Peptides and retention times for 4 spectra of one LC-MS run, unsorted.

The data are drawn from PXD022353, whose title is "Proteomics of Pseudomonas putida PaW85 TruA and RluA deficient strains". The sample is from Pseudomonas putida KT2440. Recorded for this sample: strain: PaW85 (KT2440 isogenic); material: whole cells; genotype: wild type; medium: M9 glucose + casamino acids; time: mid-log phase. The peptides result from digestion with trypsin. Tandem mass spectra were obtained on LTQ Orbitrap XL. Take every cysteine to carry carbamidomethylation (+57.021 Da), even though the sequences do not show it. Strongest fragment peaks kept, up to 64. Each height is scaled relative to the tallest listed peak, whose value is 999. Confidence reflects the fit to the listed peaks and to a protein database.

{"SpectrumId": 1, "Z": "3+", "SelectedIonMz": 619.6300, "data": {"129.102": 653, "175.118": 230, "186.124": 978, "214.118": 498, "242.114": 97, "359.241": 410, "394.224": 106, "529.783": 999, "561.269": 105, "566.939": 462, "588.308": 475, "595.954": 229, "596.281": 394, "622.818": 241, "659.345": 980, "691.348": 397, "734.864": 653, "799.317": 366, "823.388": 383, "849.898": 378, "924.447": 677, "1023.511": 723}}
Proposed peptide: ASTESHADVGDKANDALR
Match confidence: high, 99%
Interpreted peaks: y1 at 175.118 | b3-H2O at 242.114 | y3 at 359.241 | y7^2 at 394.224 | y10^2 at 529.783 | y16^3 at 566.939 | y5 at 588.308 | y12^2 at 622.818 | y6 at 659.345 | y13^2 at 691.348 | y14^2 at 734.864 | b8 at 799.317 | y16^2 at 849.898
Retention time: 44.9 min

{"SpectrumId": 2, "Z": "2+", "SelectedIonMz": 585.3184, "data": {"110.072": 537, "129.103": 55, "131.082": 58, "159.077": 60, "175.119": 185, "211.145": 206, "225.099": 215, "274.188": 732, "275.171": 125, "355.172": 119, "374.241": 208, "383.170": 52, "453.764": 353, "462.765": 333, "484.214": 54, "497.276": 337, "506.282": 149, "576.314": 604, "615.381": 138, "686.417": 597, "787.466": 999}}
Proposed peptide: SASHTALVEVR
Match confidence: high, 99%
Interpreted peaks: Imm-H at 110.072 | a2 at 131.082 | b2 at 159.077 | y1 at 175.119 | internal-SH at 225.099 | y2 at 274.188 | a4 at 355.172 | b4 at 383.170 | y8-H2O^2 at 453.764 | y8^2 at 462.765 | b5 at 484.214 | y9-H2O^2 at 497.276 | y9^2 at 506.282 | p-H2O^2 at 576.314 | y5 at 615.381 | y6 at 686.417 | y7 at 787.466
Retention time: 54.3 min

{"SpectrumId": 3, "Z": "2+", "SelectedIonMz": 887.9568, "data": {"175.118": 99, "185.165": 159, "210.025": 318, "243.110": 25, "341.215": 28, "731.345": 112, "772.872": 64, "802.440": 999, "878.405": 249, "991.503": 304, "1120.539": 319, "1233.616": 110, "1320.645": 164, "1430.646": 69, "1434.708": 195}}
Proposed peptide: IVQNSLELFNQQGER
Match confidence: high, 99%
Interpreted peaks: y1 at 175.118 | a2 at 185.165 | internal-QN at 243.110 | b3 at 341.215 | y6 at 731.345 | y13-H2O^2 at 772.872 | y7 at 878.405 | y8 at 991.503 | y9 at 1120.539 | y10 at 1233.616 | y11 at 1320.645 | y12 at 1434.708
Retention time: 144.6 min

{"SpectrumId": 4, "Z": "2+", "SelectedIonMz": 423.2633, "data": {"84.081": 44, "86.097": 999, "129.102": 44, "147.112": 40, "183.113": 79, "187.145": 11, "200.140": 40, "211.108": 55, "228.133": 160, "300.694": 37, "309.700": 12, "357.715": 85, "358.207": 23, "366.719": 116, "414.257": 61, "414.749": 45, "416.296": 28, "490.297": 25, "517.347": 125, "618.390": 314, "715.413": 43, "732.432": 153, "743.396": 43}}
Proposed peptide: LNTTLRK
Match confidence: high, 99%
Interpreted peaks: Imm-K-NH3 at 84.081 | Imm-L/I at 86.097 | y1-H2O at 129.102 | y1 at 147.112 | a2 at 200.140 | b2-NH3 at 211.108 | b2 at 228.133 | y5-H2O^2 at 300.694 | y5^2 at 309.700 | y6-H2O^2 at 357.715 | y6-NH3^2 at 358.207 | y6^2 at 366.719 | p-H2O^2 at 414.257 | p-NH3^2 at 414.749 | y3 at 416.296 | y4 at 517.347 | y5 at 618.390 | y6-NH3 at 715.413 | y6 at 732.432
Retention time: 35.5 min